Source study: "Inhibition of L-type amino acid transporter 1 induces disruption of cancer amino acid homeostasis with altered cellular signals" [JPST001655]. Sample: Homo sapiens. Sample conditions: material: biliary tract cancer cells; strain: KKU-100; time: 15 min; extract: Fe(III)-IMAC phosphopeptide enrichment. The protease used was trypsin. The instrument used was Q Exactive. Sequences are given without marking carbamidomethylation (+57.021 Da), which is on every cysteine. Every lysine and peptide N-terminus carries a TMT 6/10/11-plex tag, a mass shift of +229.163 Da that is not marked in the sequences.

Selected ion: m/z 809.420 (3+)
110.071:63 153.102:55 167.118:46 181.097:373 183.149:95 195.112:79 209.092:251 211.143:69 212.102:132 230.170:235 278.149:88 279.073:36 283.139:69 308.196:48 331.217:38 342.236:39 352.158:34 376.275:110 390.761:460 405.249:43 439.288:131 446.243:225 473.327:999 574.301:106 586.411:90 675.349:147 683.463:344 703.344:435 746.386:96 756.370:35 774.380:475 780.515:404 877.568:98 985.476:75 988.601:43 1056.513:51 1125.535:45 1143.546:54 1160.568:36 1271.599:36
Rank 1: TDQEAPNASQPT(+79.97)PPPLPK 0.99
Modifications: phosphorylation on T12
Formula: C98[13C]8H171N24[15N]2O36P
Calculated mass: 2425.2296 Da
Explained intensity: 85%
Backbone bonds with an ion: 15 of 17
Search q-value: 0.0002
From protein: Inactive tyrosine-protein kinase PEAK1 (PEAK1, Q9H792)
Organism: Homo sapiens
Precursor neutral mass: 2425.238 Da
Order taken from the database: P6-N7, P11-T12
Marked peaks: internal PP-CO at 167.118, internal PL-CO at 183.149, internal PP at 195.112, internal PL at 211.143, internal PN at 212.102, intact tag at 230.170, internal PT(+79.97) at 279.073, internal APN at 283.139, internal PPL at 308.196, b1 at 331.217, y4++ at 342.236, y1 at 376.275, y5++ at 390.761, internal PPPL at 405.249, y6++ at 439.288, b2 at 446.243, y2 at 473.327, b3 at 574.301, y3 at 586.411, a4 at 675.349, y4 at 683.463, b4 at 703.344, a5 at 746.386, b5-H2O at 756.370, b5 at 774.380, y5 at 780.515, y6 at 877.568, b7 at 985.476, b8 at 1056.513, b9-H2O at 1125.535, b9 at 1143.546, b10 at 1271.599